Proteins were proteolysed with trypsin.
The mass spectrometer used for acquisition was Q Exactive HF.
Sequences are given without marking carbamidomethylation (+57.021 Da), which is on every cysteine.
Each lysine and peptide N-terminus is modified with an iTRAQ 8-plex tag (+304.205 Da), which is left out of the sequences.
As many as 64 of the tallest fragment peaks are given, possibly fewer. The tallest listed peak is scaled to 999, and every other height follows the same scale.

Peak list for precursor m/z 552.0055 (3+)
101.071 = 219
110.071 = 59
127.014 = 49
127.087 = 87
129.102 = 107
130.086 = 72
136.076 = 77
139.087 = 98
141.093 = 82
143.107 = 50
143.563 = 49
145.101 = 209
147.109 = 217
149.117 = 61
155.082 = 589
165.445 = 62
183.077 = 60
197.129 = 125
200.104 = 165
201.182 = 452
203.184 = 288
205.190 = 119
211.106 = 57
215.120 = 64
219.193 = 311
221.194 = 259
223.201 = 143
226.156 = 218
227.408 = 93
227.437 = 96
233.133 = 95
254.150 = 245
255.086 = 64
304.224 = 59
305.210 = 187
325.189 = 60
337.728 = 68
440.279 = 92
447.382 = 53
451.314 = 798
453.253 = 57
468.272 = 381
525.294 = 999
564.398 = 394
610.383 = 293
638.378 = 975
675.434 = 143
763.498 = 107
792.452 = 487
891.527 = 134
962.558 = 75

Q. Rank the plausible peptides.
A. YGLPGVAQLK
Posterior probability: 99%

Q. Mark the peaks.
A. [(101.071, "imm. Q"), (127.087, "int(PG-28)"), (136.076, "imm. Y"), (155.082, "int(PG)"), (200.104, "int(AQ)"), (254.150, "int(PGV)"), (305.210, "cleaved tag"), (440.279, "a1"), (451.314, "y1"), (468.272, "b1"), (525.294, "b2"), (564.398, "y2"), (610.383, "a3"), (638.378, "b3"), (675.434, "y3-17"), (763.498, "y4"), (792.452, "b5"), (891.527, "b6"), (962.558, "b7")]

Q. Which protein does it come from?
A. Endonuclease (A0A8C2SI77), residues 69 to 78 (not unique: other genes encoding it, 1).

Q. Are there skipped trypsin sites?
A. Zero missed sites.